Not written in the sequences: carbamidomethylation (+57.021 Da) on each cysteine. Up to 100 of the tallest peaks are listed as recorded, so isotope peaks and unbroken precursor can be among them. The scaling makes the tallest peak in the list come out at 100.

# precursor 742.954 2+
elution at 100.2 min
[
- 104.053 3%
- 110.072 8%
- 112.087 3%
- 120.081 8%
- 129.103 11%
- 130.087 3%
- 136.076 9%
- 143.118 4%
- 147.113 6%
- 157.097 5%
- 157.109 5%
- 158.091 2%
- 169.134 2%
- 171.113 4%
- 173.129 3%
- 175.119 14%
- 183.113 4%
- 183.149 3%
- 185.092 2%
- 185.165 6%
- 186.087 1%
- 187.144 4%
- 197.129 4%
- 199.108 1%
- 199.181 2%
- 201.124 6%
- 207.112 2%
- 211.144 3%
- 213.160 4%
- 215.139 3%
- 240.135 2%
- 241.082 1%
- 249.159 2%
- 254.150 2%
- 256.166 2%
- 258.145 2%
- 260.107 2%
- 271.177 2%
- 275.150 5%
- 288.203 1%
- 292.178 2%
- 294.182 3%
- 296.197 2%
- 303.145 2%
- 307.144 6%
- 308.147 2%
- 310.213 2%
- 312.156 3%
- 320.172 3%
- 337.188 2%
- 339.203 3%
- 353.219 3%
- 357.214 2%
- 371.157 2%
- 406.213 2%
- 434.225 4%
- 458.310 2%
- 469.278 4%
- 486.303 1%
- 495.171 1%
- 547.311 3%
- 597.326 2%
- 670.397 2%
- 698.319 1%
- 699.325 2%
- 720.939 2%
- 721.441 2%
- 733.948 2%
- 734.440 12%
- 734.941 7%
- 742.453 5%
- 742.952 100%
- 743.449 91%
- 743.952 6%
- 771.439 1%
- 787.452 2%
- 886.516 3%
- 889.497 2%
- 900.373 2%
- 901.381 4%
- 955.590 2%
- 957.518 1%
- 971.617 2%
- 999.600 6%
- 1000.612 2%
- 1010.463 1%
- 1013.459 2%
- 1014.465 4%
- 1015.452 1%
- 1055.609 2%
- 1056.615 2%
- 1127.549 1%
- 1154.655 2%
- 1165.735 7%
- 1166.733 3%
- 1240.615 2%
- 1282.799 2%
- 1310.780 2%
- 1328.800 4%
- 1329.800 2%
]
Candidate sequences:
  RYPLSGLVLPTLR (99%)
Modified residues: none
Formula: C69H117N19O17
Source protein: Alkyldihydroxyacetonephosphate synthase, peroxisomal (Agps, Q8C0I1)
Residues: 104-116
Protein's organism: Mus musculus
Precursor neutral mass: 1483.893 Da
Order taken from the database: P3-L4, S5-L7, P10-T11
Fragment matches: p++ 742.952, p++ isotope 743.449, y1 175.119, p-NH3++ 734.440, immonium Y 136.076, p-NH3++ isotope 734.941, y11 1165.735, p++ 2nd isotope 743.952, b9 999.600, y1-H2O 157.109, y4-NH3 469.278, y12 1328.800, b8 886.516, y11 isotope 1166.733, immonium R-NH3 112.087, b2 320.172, y12 isotope 1329.800, y9 955.590, b2-NH3 303.145, p-H2O++ 733.948, b9 isotope 1000.612, b12 1310.780, int. LSG 258.145, a2 292.178, int. LSG-H2O 240.135, int. VLP 310.213, b7 787.452, y2-NH3 271.177, y1-NH3 158.091, y4 486.303, y2 288.203
Probable second peptide in the scan: GVVTLLSDYEVCK/2 at m/z 741.88, with y1 147.113, b2 157.097, b3 256.166, y2 307.144, b4 357.214, y3 406.213, y5 698.319, y7 900.373, y8 1013.459

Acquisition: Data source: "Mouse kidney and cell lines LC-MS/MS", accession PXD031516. Source species: Mus musculus. Sample details: genotype: wild type. Enzyme: trypsin. Fragmentation type: HCD.